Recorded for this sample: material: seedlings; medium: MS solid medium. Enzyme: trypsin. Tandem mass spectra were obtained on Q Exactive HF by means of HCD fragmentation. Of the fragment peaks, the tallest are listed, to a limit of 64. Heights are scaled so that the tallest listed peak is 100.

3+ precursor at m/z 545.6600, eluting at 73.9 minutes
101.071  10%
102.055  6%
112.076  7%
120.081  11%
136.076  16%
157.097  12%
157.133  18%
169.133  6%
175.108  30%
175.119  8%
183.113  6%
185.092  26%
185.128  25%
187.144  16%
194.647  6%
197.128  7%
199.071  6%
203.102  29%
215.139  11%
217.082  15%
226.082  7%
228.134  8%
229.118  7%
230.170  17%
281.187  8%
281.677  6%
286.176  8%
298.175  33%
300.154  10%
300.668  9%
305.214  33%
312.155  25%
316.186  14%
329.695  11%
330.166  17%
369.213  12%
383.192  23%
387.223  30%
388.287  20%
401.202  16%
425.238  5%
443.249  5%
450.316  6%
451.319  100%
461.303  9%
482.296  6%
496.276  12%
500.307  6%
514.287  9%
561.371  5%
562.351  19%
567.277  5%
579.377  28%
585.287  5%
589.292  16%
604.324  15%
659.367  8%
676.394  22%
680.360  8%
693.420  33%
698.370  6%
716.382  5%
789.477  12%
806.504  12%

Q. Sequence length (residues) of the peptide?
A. Residues: 12.

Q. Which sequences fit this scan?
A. TTIAIDTILNQK[TMTpro]
Confidence: confident

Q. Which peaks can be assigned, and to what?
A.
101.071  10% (immonium Q)
102.055  6% (?)
112.076  7% (?)
120.081  11% (?)
136.076  16% (?)
157.097  12% (?)
157.133  18% (IA-CO internal)
169.133  6% (?)
175.108  30% (a2)
175.119  8% (?)
183.113  6% (?)
185.092  26% (b2-H2O)
185.128  25% (IA internal)
187.144  16% (TI-CO internal)
194.647  6% (?)
197.128  7% (TI-H2O internal)
199.071  6% (DT-H2O internal)
203.102  29% (b2)
215.139  11% (TI internal)
217.082  15% (DT internal)
226.082  7% (?)
228.134  8% (LN internal)
229.118  7% (ID internal)
230.170  17% (?)
281.187  8% (?)
281.677  6% (y2-NH3(2+))
286.176  8% (TIA internal)
298.175  33% (b3-H2O)
300.154  10% (AID internal)
300.668  9% (?)
305.214  33% (tag ion)
312.155  25% (IDT-H2O internal)
316.186  14% (b3)
329.695  11% (?)
330.166  17% (IDT internal)
369.213  12% (b4-H2O)
383.192  23% (?)
387.223  30% (b4)
388.287  20% (?)
401.202  16% (AIDT internal)
425.238  5% (?)
443.249  5% (IDTI internal)
450.316  6% (?)
451.319  100% (y1)
461.303  9% (?)
482.296  6% (b5-H2O)
496.276  12% (?)
500.307  6% (b5)
514.287  9% (?)
561.371  5% (y2-H2O)
562.351  19% (y2-NH3)
567.277  5% (?)
579.377  28% (y2)
585.287  5% (?)
589.292  16% (?)
604.324  15% (?)
659.367  8% (?)
676.394  22% (y3-NH3)
680.360  8% (?)
693.420  33% (y3)
698.370  6% (b7-H2O)
716.382  5% (b7)
789.477  12% (y4-NH3)
806.504  12% (y4)

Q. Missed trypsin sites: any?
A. Missed sites: 0.

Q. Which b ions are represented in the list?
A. b2, b3, b4, b5 and b7.

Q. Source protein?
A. ATP synthase subunit alpha, mitochondrial (ATPA, P92549), residues 178 to 189; number of other genes with the same peptide: 6.